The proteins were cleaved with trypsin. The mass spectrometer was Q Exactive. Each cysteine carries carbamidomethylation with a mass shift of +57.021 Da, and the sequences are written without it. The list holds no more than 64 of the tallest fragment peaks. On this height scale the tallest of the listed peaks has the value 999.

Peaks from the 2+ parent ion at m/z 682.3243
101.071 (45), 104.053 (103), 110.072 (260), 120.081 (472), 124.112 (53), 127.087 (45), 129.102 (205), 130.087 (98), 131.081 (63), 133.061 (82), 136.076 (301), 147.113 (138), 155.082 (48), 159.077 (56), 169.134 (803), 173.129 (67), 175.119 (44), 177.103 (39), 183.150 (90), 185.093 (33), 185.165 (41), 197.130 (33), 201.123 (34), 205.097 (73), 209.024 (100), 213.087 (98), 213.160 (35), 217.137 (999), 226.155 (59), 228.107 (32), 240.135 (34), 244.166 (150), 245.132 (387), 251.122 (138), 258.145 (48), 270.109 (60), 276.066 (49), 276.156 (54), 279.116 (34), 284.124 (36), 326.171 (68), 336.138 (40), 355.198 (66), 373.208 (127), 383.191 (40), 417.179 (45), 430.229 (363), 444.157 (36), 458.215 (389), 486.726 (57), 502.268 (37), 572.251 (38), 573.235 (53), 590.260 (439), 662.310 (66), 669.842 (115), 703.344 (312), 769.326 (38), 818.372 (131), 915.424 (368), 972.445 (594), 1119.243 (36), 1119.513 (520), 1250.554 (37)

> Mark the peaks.
  147.113 y1
  276.156 y2
  373.208 y3
  430.229 y4
  590.260 y5
  703.344 y6
  818.372 y7
  915.424 y8
  458.215 y8++
  972.445 y9
  486.726 y9++
  1119.513 y10
  1250.554 y11
  245.132 b2
  129.102 y1-H2O
  130.087 y1-NH3
  258.145 y2-H2O
  355.198 y3-H2O
  572.251 y5-H2O
  573.235 y5-NH3
  217.137 a2
  127.087 internal-GP-CO
  155.082 internal-GP
  177.103 internal-FG-CO
  185.093 internal-PD-CO
  205.097 internal-FG
  213.087 internal-PD
  251.122 internal-MF-CO
  270.109 internal-GPD
  279.116 internal-MF
  284.124 internal-GPE
  326.171 internal-PDI
  336.138 internal-MFG
  383.191 internal-GPDI
  417.179 internal-FGPD
  444.157 internal-CGPE
  104.053 imm M
  120.081 imm F

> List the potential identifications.
IMFGPDICGPEK
Confidence in the match: 99%